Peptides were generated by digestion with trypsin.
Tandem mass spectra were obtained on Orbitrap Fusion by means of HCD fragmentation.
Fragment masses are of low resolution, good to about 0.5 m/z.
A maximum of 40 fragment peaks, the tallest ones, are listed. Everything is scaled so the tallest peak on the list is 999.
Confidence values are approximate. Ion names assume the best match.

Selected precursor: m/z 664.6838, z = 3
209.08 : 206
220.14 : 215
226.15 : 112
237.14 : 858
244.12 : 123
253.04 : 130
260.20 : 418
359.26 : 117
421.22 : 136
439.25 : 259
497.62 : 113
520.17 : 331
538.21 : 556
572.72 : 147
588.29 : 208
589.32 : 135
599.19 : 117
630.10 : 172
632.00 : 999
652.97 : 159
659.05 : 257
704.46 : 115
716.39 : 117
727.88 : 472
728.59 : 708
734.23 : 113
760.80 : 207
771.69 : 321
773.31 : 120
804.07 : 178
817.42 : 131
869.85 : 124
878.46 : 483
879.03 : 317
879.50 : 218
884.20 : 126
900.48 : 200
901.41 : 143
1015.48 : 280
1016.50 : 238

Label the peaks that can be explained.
{"a2": 209.08, "b4(2+) or b2-17": 220.14, "b2": 237.14, "y2": 260.20, "y3": 359.26, "b4-18": 421.22, "b4": 439.25, "b5-18": 520.17, "b5": 538.21, "y11(2+)": 630.10, "y17(3+)": 632.00, "precursor-18(3+)": 659.05, "b7-18": 716.39, "y13(2+)": 727.88, "b7": 734.23, "b14(2+)": 760.80, "b15(2+)": 817.42, "y16(2+)": 878.46, "y8": 900.48, "y8 iso1": 901.41, "y9": 1015.48}

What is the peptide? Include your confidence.
VHDSVPVDKDEANNLVIK (prob. 0.99)

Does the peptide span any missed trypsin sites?
1 missed, following K9.